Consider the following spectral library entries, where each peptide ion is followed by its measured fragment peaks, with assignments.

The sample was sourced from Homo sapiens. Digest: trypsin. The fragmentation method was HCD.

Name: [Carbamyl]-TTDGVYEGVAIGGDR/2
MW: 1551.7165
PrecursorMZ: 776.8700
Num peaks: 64
120.081 15
129.102 18
130.087 5
136.075 21 Imm-Y
145.061 4 b1
147.113 13
175.119 24 y1
197.129 4
201.123 12
213.087 9
217.082 9
219.113 4
228.098 8 b2-H2O
229.118 9
272.171 11
274.102 15 int(TDG)
332.192 8
357.140 8
375.151 11
400.143 5 b4-H2O
404.188 26 y4
418.156 32 b4
431.260 4
489.231 5
517.215 16
546.289 4
588.307 31 y6
609.336 11
689.354 5
698.302 4
712.409 70
728.350 5
736.352 5
738.374 11
744.401 43 y8
745.395 12
759.373 11
768.849 4
801.335 12
802.448 5
832.324 9
853.408 19
873.443 32 y9
931.379 9
945.397 10
966.482 16
1009.480 9
1030.444 14
1036.503 100 y10
1044.465 25
1045.453 14
1066.455 4
1081.516 31
1105.535 12
1135.577 6 y11
1152.551 29
1192.598 15 y12
1193.569 9
1207.535 13
1208.510 8
1277.639 7
1298.669 4
1307.609 8 y13
1335.566 7
Match probability: 99%

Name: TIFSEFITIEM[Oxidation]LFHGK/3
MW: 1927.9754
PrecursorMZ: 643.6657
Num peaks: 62
101.071 11
102.055 4 Imm-E
103.055 2
110.072 5 Imm-H
120.081 38 Imm-F
129.102 7 y1-H2O
136.075 4
142.123 9
143.118 6
147.113 3 y1
159.091 1
162.092 2
169.133 2
175.119 2
177.102 3
187.144 100 a2
189.087 2
195.089 4 int(HG)
197.130 1 b2-H2O
199.071 3
201.123 3
204.134 6 y2
207.113 6 int(FS-CO)
215.139 14 b2
217.078 7
217.100 7
231.113 2
233.165 8 int(IF-CO)
235.108 6 int(FS)
249.123 3 int(EF-CO)
261.159 4 int(IF)
277.118 5 int(EF)
285.134 3 int(FH)
323.182 3 y3-H2O
341.192 11 y3
344.199 3 b3-H2O
346.140 13 int(FSE-H2O)
362.209 2 b3
364.150 18 int(FSE)
453.225 2
477.236 3 int(IFSE)
483.226 4
488.261 6 y4
493.206 2
511.219 3 int(FSEF)
542.261 2
560.273 2 b5-H2O
578.292 2
601.345 2 y5
684.386 4 y6-CH4SO
748.379 3 y6
795.412 2
796.422 2
813.421 6 y7-CH4SO
860.421 1
877.423 4 y7
926.497 3
990.505 4 y8
1027.553 12 y9-CH4SO
1091.561 9 y9
1140.628 3
1204.638 2 y10
Match probability: 99%

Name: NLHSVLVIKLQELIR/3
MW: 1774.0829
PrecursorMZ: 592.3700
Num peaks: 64
110.072 29 Imm-H
115.087 15
120.081 35
129.103 68
143.082 19
147.113 15
175.119 30 y1
183.114 13
200.140 73 a2
213.161 11 int(VL)
214.119 24
219.150 27
225.099 15 int(HS)
228.135 17 b2
242.187 16 int(IK)
247.144 14
250.988 13
285.010 11
285.157 15
294.182 35
300.193 13 int(SVL)
347.184 36 b3-H2O
355.071 83
365.194 32 b3
401.289 22 y3
407.265 21
432.224 17
450.289 19 y7^2
460.257 13
478.304 39
510.659 17
510.993 18
516.661 63 y13^3
516.995 83 y13^3 13C
530.332 33 y4
531.288 23
533.283 13 b5-H2O
536.321 11
557.684 16
558.018 21
581.023 17
586.366 14 prec-H2O^3
586.698 40 prec-NH3^3
600.385 24
612.906 15 y10^2
644.380 15
649.406 11
658.390 62 y5
662.443 12 y11^2
662.943 15 y11^2 13C
664.381 23 b6
705.434 15
705.958 53 y12^2
763.449 42 b7
771.475 100 y6
774.488 49 y13^2
774.989 57 y13^2 13C
819.477 28
876.530 22 b8
899.570 39 y7
948.517 12
1012.658 21 y8
1062.561 17
1133.591 12
Match probability: 99%